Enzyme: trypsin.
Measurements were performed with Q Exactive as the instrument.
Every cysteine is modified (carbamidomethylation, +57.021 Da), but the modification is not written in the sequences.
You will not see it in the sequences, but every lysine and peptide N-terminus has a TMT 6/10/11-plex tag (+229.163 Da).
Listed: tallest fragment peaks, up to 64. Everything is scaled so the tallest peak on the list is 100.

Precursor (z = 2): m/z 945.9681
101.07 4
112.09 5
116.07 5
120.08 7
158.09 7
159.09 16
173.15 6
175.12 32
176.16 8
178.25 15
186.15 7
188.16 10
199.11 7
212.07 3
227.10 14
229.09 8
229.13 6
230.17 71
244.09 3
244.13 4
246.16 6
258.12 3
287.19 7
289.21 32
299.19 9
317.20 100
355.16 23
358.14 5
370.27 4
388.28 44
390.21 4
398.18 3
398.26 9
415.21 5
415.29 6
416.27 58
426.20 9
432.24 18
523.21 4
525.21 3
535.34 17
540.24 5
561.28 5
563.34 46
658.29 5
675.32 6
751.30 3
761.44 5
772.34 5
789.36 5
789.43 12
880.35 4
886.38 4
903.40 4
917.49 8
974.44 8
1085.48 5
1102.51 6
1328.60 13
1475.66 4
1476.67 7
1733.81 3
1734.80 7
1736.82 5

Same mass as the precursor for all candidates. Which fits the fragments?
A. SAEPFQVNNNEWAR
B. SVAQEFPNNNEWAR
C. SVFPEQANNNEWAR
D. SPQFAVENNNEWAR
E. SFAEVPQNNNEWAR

C. b and y ions that find a matching peak: 8 for A, 10 for B, 16 for C, 8 for D and 8 for E.

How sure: 99%
Peak labels:
  175.12 y1
  246.16 y2
  432.24 y3
  561.28 y4
  675.32 y5
  789.36 y6
  903.40 y7
  974.44 y8
  1102.51 y9
  1328.60 y11
  1475.66 y12
  317.20 b1
  416.27 b2
  563.34 b3
  789.43 b5
  917.49 b6
  158.09 y1-NH3
  229.13 y2-NH3
  415.21 y3-NH3
  658.29 y5-NH3
  772.34 y6-NH3
  886.38 y7-NH3
  1085.48 y9-NH3
  398.26 b2-H2O
  289.21 a1
  388.28 a2
  535.34 a3
  761.44 a5
  199.11 internal PE-CO
  227.10 internal PE
  229.09 internal NN
  244.09 internal NE
  258.12 internal WA
  355.16 internal PEQ
  358.14 internal NNE
  426.20 internal PEQA
  540.24 internal PEQAN
  101.07 Q immonium
  112.09 R-NH3 immonium
  120.08 F immonium
  159.09 W immonium
  230.17 cleaved tag